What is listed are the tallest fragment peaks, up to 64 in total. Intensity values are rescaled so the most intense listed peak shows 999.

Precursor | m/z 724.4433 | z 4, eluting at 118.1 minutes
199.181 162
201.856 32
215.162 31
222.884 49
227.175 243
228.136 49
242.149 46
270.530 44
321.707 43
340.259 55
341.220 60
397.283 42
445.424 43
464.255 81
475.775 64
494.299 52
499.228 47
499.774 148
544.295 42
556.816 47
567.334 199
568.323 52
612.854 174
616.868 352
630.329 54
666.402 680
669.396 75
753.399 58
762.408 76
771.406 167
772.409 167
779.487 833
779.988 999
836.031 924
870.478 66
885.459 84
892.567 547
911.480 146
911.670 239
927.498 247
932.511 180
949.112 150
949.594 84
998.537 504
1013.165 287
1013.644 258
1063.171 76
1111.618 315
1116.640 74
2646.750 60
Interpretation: IPSIATGMVGALLLLLVVALGIGLFMRR (confidence 85%); or PISIATGMVGALLLLLVVALGIGLFMRR (confidence 5%)
These differ by one swap of neighbours.
PTMs: none
Error: +2.2 ppm
Explained intensity: 75%
Cleavages seen: 10 of 27
Residues the ladder does not order: I1-M8, A19-R28
Peak identities, taking the likeliest candidate: 199.181 int(LL-CO), 227.175 int(LL), 228.136 int(VGA), 242.149 int(GAL), 340.259 int(LLL), 341.220 int(VGAL), 567.334 y_10++, 616.868 y_11++, 666.402 y_12++, 753.399 b_8-H2O, 762.408 y_6-NH3, 771.406 b_8, 772.409 b_8 isotope, 779.487 y_14++, 779.988 y_14++ isotope, 836.031 y_15++, 870.478 b_9, 892.567 y_16++, 927.498 b_10, 932.511 y_8-NH3, 949.112 y_17++, 998.537 b_11, 1111.618 b_12, 1116.640 y_10-NH3

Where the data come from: This one is from Homo sapiens. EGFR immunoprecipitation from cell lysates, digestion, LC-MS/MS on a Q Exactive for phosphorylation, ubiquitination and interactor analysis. Sample conditions: material: cells; genotype: EGFR S1039A; extract: EGFR immunoprecipitate; method: AP-MS, Q Exactive. The enzyme used for digestion was trypsin. Fragmentation by HCD.